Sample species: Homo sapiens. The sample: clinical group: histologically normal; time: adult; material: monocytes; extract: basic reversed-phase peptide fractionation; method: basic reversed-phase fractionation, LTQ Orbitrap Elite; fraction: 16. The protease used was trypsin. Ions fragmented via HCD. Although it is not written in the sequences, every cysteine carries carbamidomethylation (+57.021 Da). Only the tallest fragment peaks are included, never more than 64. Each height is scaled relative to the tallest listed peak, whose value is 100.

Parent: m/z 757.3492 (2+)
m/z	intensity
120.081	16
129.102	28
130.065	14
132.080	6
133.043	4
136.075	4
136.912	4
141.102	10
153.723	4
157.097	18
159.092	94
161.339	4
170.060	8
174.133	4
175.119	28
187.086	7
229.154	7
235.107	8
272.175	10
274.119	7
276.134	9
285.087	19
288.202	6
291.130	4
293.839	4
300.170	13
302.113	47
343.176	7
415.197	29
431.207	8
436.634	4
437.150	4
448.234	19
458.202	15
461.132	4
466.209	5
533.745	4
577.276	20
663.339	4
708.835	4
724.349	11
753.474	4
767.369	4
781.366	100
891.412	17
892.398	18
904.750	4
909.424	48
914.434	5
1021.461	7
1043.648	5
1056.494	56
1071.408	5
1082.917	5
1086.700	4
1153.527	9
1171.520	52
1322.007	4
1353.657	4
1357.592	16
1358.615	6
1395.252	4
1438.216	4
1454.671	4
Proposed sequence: (+43.01)-LWDFQGFECIR (0.99)
Modifications: carbamylation on the N-terminus; Theoretical neutral mass: 1512.6820 Da; Precursor mass error: +1.2 ppm; Explained intensity: 72%; Cleavages seen: 10 of 10; From protein: Platelet-activating factor acetylhydrolase IB subunit beta (PAFAH1B1, P43034); Position in protein: 176-186; Taxon: Homo sapiens; Neutral mass: 1512.684 Da; Order not shown by the fragments: none
Annotated peaks: 120.081 (Imm-F), 129.102 (a1), 133.043 (Imm-C(cam)), 157.097 (b1), 159.092 (Imm-W), 175.119 (y1), 274.119 (WD-CO internal), 276.134 (FQ internal), 288.202 (y2), 302.113 (WD internal), 343.176 (b2), 431.207 (y3-NH3), 437.150 (FEC internal), 448.234 (y3), 458.202 (b3), 577.276 (y4), 724.349 (y5), 781.366 (y6), 891.412 (y7-H2O), 892.398 (y7-NH3), 909.424 (y7), 1056.494 (y8), 1171.520 (y9), 1357.592 (y10)